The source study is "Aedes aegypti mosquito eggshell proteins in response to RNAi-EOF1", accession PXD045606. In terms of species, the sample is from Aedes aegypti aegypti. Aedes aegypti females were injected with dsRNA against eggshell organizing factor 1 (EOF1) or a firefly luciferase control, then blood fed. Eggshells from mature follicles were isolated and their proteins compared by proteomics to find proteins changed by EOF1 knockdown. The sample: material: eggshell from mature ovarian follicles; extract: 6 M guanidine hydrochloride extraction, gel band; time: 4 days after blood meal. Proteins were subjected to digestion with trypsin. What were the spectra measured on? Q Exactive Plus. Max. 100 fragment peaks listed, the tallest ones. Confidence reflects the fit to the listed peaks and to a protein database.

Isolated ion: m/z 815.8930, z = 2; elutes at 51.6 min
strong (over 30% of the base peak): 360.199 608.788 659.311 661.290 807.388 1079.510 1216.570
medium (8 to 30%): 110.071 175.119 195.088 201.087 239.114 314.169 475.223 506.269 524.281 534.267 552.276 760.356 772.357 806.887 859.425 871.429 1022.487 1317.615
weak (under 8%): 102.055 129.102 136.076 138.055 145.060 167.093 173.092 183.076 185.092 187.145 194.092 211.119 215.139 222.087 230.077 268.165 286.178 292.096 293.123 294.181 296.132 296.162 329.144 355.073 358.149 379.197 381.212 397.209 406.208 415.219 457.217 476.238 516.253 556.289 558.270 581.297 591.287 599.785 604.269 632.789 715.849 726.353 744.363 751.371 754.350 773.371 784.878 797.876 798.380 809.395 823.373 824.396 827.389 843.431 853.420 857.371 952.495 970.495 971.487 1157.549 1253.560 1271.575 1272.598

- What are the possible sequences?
  EAITHGYVVGEDGQR (confidence 99%)

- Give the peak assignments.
  175.119 y1 +R, 360.199 y3 +GQ, 475.223 y4 +D, 604.269 y5 +E, 661.290 y6 +G, 760.356 y7 +V, 859.425 y8 +V, 1022.487 y9 +Y, 1079.510 y10 +G, 1216.570 y11 +H, 608.788 y11^2, 1317.615 y12 +T, 659.311 y12^2, 715.849 y13^2 +I, 751.371 y14^2 +A, 201.087 b2 +EA, 314.169 b3 +I, 415.219 b4 +T, 552.276 b5 +H, 772.357 b7 +GY, 871.429 b8 +V, 970.495 b9 +V, 457.217 y4-18, 599.785 y11-18^2, 183.076 b2-18, 296.162 b3-18, 397.209 b4-18, 534.267 b5-18, 591.287 b6-18, 754.350 b7-18, 853.420 b8-18, 952.495 b9-18, 102.055 a1, 173.092 a2, 286.178 a3, 524.281 a5, 744.363 a7, 843.431 a8, 806.887 precursor-18^2, 167.093 internal-HG-28, 187.145 internal-IT-28, 195.088 internal-HG, 211.119 internal-TH-28, 215.139 internal-IT, 239.114 internal-TH, 296.132 internal-THG, 358.149 internal-HGY, 110.071 imm H, 136.076 imm Y, 807.388 precursor-18^2 isotope